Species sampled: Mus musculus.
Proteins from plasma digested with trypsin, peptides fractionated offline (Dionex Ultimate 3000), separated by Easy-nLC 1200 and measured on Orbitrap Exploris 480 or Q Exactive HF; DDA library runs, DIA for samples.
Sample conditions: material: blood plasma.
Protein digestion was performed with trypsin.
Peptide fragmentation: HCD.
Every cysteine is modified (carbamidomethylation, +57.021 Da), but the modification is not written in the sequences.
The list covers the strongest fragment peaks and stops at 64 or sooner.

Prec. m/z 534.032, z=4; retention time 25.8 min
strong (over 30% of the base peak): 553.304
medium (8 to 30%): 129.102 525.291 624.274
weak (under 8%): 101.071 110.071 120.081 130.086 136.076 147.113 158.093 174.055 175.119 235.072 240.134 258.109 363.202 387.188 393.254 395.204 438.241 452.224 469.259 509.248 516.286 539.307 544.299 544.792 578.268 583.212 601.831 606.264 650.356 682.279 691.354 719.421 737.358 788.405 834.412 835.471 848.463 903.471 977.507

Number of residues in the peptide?
The peptide has 20 residues.

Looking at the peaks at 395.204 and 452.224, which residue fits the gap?
They sit 57.020 apart, and that matches glycine (G) (residue mass 57.021).

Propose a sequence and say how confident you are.
KEEPPSLRPAPPPIS(+27.99)GGGYR
Confidence: 0.90
Close rivals: none

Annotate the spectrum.
136.08 = imm. Y; 158.09 = y1-NH3; 175.12 = y1; 240.13 = b2-H2O; 363.20 = internal PAPP; 387.19 = b3; 395.20 = y3; 452.22 = y4; 469.26 = b8++; 509.25 = y5; 544.30 = b10-H2O++; 544.79 = b10-NH3++; 553.30 = b10++; 601.83 = b11++; 606.26 = y6-H2O; 624.27 = y6; 650.36 = b12++; 737.36 = y7; 834.41 = y8

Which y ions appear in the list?
y1, y3, y4, y5, y6, y7 and y8.

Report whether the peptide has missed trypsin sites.
Missed after K1; count 1.

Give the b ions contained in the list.
b3, b8, b10, b11 and b12.

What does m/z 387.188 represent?
Identity of m/z 387.188: b3 - the first 3 residues (KEE), charge 1+.